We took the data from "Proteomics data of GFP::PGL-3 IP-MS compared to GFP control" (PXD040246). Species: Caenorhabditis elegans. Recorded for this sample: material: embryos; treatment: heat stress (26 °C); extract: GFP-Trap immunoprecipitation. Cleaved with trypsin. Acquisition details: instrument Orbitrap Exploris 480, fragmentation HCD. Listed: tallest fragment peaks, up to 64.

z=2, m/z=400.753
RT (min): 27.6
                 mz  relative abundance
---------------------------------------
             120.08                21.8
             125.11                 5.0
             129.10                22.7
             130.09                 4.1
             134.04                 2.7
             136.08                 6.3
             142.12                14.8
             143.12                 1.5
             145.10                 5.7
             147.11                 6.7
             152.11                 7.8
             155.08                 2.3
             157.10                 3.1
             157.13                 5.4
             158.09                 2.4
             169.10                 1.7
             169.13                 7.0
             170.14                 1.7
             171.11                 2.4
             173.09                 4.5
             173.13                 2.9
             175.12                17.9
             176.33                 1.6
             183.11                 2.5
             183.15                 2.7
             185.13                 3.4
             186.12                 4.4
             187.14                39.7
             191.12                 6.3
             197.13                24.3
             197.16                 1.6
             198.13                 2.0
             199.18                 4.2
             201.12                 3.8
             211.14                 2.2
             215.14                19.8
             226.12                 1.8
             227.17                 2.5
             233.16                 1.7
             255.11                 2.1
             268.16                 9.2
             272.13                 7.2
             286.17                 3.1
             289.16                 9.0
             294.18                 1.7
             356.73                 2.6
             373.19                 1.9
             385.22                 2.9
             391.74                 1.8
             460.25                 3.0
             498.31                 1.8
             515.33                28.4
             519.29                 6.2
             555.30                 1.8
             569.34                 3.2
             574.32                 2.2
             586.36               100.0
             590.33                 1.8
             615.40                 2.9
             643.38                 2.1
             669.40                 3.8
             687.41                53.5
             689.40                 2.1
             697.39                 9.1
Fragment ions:
* 175.12 = y1+
* 289.16 = y2+
* 515.33 = y4+
* 586.36 = y5+
* 687.41 = y6+
* 215.14 = b2+
* 286.17 = b3+
* 158.09 = y1-NH3+
* 272.13 = y2-NH3+
* 385.22 = y3-NH3+
* 569.34 = y5-NH3+
* 669.40 = y6-H2O+
* 197.13 = b2-H2O+
* 268.16 = b3-H2O+
* 187.14 = a2+
* 391.74 = precursor-H2O++
* 145.10 = internal TA-CO
* 155.08 = internal TA-H2O
* 157.13 = internal AL-CO
* 173.09 = internal TA
* 185.13 = internal AL
* 199.18 = internal LL-CO
* 227.17 = internal LL
Proposed peptide: LTALLNR (prob. 0.95)
Modifications: none
Chemical formula: C35H65N11O10
Matched intensity: 66%
Bonds covered: 5 of 6
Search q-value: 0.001
Observed mass: 799.491 Da
Stretches of unproven order: none